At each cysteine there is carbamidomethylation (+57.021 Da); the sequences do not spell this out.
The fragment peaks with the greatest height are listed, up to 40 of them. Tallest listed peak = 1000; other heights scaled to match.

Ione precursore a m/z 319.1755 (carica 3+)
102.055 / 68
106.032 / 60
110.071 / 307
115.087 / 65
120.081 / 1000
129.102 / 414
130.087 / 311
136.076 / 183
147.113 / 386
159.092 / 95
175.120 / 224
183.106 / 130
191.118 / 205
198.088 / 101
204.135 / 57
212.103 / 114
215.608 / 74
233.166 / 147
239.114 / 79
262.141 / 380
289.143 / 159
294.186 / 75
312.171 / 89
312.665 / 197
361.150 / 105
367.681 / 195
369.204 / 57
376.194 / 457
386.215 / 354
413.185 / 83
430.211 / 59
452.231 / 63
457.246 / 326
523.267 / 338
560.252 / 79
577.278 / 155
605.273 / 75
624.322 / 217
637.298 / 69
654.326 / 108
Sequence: AFITHGGPR - almost certain
Elemental formula: C43H66N14O11
Theoretical neutral mass: 954.5035 Da
Matched intensity: 42%
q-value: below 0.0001
Labelled peaks:
Imm-H 110.071
Imm-F 120.081
y1 175.120
a2 191.118
GGP internal 212.103
TH internal 239.114
y5^2 262.141
y3-17 312.171
y6^2 312.665
y7^2 369.204
y4 386.215
y6 624.322

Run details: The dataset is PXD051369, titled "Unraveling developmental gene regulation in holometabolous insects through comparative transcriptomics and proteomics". The biological material was derived from Bombyx mori. Proteins were cut into peptides with trypsin. Spectra from Orbitrap Exploris 480, fragmentation method HCD.